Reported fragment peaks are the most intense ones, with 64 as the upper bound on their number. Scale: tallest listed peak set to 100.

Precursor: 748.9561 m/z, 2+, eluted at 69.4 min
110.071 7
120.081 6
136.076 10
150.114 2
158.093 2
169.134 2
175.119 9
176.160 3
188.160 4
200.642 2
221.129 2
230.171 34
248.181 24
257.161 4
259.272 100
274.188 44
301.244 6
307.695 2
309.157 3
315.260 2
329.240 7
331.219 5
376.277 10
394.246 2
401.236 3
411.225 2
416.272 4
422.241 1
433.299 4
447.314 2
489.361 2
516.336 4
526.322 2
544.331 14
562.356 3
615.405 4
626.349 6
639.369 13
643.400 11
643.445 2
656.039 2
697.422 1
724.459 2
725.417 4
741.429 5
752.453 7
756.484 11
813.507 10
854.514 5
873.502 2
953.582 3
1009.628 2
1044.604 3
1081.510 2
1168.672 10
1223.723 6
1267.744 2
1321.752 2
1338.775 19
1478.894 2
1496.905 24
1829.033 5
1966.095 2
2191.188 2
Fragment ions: 175.119 -> y1, 274.188 -> y2, 741.429 -> y7, 854.514 -> y8, 953.582 -> y9, 1168.672 -> y11, 329.240 -> b1, 416.272 -> b2, 544.331 -> b3, 643.400 -> b4, 756.484 -> b5, 813.507 -> b6, 1009.628 -> b8, 1223.723 -> b10, 158.093 -> y1-17, 257.161 -> y2-17, 526.322 -> b3-18, 301.244 -> a1, 516.336 -> a3, 615.405 -> a4, 1496.905 -> precursor, 411.225 -> int(PVVD), 230.171 -> intact tag
Peptide: (tmt)-VSQVLGPVVDVR (near certain)
Formula: C64[13C]4H118N17[15N]O19 | Calculated monoisotopic mass: 1495.8925 Da | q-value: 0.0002 | From protein: ATP synthase subunit beta (atpD, P37809) | Position in protein: 6-17 | Organism: Bacillus subtilis | Measured neutral mass: 1495.898 Da | Order taken from the database: P7-V8, V9-D10

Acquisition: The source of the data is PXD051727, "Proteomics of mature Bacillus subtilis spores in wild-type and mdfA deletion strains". The material is from Bacillus subtilis PY79. The sample: strain: PY79; material: mature spores; extract: high pH reversed-phase peptide fraction; fraction: 7. Proteolysis: trypsin. The instrument used was Orbitrap Fusion.